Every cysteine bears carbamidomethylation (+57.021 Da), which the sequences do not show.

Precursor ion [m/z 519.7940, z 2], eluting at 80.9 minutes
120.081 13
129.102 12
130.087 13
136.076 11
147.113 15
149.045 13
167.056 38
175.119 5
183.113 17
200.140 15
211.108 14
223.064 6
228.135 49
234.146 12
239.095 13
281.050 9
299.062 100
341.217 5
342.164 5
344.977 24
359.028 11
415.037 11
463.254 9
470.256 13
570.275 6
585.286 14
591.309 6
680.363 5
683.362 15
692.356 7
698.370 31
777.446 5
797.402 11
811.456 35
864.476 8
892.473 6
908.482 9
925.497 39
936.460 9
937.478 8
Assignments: 129.10 y1-H2O; 130.09 y1-NH3; 147.11 y1; 200.14 a2; 211.11 b2-NH3; 228.14 b2; 234.15 y2; 341.22 b3; 463.25 y8++; 585.29 y5; 591.31 b5; 680.36 y6-H2O; 692.36 b6; 698.37 y6; 811.46 y7; 864.48 a8; 892.47 b8; 908.48 y8-NH3; 925.50 y8
Best hit: LNILDTLSK with a sodium ion in place of a proton (+21.982 Da); the site is not settled (prob. 0.90)

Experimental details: The sample is from Homo sapiens. The sample: strain: HCT116; material: cells; genotype: PSMD6-EGFP-3xFLAG knock-in (homozygous); treatment: formaldehyde cross-linking 0.2%; extract: anti-FLAG pull-down, FLAG peptide elution. The proteins had been digested by trypsin. Acquisition: HCD on Q Exactive.